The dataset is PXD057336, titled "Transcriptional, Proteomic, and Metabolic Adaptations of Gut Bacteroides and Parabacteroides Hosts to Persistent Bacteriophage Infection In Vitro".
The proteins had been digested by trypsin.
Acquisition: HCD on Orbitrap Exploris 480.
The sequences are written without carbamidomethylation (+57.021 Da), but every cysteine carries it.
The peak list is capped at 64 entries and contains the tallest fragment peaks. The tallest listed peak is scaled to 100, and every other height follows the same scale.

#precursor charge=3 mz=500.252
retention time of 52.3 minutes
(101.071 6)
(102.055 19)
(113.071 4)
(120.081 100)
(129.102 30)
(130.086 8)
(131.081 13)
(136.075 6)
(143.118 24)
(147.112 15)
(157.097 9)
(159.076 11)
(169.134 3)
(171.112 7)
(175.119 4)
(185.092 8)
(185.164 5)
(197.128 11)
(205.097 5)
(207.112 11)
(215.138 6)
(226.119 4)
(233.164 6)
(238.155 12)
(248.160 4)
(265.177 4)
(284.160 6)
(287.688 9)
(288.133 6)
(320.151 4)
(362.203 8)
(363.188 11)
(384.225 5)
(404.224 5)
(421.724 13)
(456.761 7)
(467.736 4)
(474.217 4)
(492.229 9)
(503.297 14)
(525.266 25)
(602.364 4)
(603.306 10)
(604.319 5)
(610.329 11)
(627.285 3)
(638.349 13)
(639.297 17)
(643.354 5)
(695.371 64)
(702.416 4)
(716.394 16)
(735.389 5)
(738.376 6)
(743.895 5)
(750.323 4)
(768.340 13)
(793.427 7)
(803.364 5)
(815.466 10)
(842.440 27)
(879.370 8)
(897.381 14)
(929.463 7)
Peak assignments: imm. Q 101.07; imm. E 102.06; imm. F 120.08; y1-H2O 129.10; y1-NH3 130.09; y1 147.11; y5++ 320.15; y3 363.19; b3 404.22; b7-H2O++ 421.72; y4-H2O 474.22; y4 492.23; b4 503.30; b5 602.36; y5 639.30; y6-H2O 750.32; y6 768.34; b7-H2O 842.44; y7-H2O 879.37; y7 897.38
Peptide call: FKQVVEEFESEK [0.99]
Molecular formula: C68H103N15O23
Theoretical neutral mass: 1497.7351 Da
Bonds covered: 8 of 11
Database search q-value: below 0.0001
Residues whose order the peaks leave open: F1-Q3, S10-E11
Probably mixed in: ASFGIYNTK, 2+, precursor 500.76. Ions: b2 159.08; y2 248.16; y3 362.20; y4 525.27; y5 638.35; y6 695.37